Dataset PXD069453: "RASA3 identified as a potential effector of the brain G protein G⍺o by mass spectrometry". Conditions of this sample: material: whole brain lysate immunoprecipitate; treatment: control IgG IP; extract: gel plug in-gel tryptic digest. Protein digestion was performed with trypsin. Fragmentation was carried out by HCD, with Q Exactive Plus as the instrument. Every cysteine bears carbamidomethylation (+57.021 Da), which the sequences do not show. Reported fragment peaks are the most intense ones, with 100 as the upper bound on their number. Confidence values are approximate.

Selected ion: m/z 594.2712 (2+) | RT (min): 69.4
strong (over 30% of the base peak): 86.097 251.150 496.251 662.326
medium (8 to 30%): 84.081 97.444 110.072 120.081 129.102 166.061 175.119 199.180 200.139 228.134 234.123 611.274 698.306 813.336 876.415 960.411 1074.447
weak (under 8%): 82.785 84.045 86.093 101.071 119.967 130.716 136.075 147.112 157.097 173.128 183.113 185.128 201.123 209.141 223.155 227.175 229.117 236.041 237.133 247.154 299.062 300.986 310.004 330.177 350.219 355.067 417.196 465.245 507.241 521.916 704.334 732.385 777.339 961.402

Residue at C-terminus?
R (arginine).

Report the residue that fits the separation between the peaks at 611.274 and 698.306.
The gap is 87.032, which matches serine (S), residue mass 87.032.

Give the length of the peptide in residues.
The peptide is 10 residues long.

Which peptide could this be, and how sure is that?
INFDSN(+0.98)SAYR (prob. 0.99)

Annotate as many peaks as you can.
175.119 = y1; 496.251 = y4; 611.274 = y5; 698.306 = y6; 813.336 = y7; 960.411 = y8; 1074.447 = y9; 228.134 = b2; 200.139 = a2; 86.097 = immonium L/I; 120.081 = immonium F; 136.075 = immonium Y

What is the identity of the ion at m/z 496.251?
mz=496.251; ion=y4; description=the last 4 residues (SAYR), charge 1+

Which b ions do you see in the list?
b2.

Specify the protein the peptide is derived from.
Succinate--CoA ligase [ADP-forming] subunit beta, mitochondrial (Sucla2, Q9Z2I9), residues 275 to 284.